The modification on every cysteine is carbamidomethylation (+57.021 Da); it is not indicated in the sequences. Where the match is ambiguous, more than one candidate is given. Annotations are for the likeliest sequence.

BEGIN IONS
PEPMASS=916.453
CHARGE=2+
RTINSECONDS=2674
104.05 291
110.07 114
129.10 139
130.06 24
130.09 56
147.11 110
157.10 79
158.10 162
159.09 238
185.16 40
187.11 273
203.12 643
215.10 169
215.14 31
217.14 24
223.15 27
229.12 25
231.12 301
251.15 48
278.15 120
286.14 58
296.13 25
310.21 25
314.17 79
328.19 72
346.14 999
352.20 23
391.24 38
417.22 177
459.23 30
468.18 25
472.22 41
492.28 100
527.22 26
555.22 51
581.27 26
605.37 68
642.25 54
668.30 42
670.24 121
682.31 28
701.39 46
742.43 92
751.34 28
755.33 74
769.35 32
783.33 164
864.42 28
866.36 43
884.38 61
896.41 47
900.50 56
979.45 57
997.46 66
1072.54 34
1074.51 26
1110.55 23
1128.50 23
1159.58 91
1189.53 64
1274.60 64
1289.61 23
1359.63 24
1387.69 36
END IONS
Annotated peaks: y1 (147.11), y2 (278.15), y3 (391.24), y4 (492.28), y5 (605.37), y6 (742.43), y8 (900.50), y10 (1072.54), y11 (1159.58), y12 (1274.60), y13 (1387.69), b2 (231.12), b3 (346.14), y1-H2O (129.10), y1-NH3 (130.09), a2 (203.12), int. VD-CO (187.11), int. VD (215.10), int. LT (215.14), int. HL-CO (223.15), int. LD (229.12), int. HL (251.15), int. SAH (296.13), int. VDV (314.17), int. DVL (328.19), int. HLT (352.20), M immonium (104.05), H immonium (110.07)
What it could be: {"MVDVLDSGDSAHLTLMK": "99%"}
Modified residues: none
Elemental formula: C77H130N20O27S2
Bond coverage: 13 of 16
Protein: Glycogenin-1 (GYG1, P46976)
Position in protein: 60-76
Taxon: Homo sapiens
Precursor neutral mass: 1830.891 Da

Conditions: The specimen is from Homo sapiens. The sample: clinical group: histologically normal; time: adult; material: monocytes; extract: basic reversed-phase peptide fractionation; method: basic reversed-phase fractionation, LTQ Orbitrap Velos; fraction: 25. Peptide fragmentation: HCD.